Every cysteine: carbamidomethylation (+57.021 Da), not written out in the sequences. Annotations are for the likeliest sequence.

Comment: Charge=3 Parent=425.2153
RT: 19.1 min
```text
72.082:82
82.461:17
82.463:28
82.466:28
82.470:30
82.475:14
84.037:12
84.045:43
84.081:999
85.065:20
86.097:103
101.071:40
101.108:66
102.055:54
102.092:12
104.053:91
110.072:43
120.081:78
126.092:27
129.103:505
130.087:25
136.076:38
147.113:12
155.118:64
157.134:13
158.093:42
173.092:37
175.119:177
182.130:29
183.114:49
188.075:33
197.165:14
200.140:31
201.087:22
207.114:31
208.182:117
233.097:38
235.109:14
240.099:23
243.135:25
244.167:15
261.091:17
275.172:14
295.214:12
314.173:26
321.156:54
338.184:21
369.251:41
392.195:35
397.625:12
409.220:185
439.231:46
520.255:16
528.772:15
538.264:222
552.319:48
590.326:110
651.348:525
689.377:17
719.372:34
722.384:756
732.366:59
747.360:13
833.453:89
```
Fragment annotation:
ion	m/z
imm E-18	84.045
imm L/I	86.097
imm Q	101.071
imm E	102.055
imm H	110.072
imm Y	136.076
y1-17	158.093
a2	173.092
y1	175.119
b2	201.087
y6^2	409.220
y3	439.231
y4	552.319
y5	689.377
Assignment: AEQQQHLYTR, 85%; or other, 15%
Formula: C54H84N18O18; Calculated monoisotopic mass: 1272.6211 Da; Matched intensity: 16%; Bond coverage: 6 of 9; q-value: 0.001; From protein: DUF2804 family protein (FUT82_05505, A0A0B7GUL0)

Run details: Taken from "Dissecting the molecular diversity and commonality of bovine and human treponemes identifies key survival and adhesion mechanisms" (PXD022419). Conditions of this sample: organism: Treponema phagedenis; material: cell pellet. Digestion protease: trypsin. Note that the instrument was Q Exactive.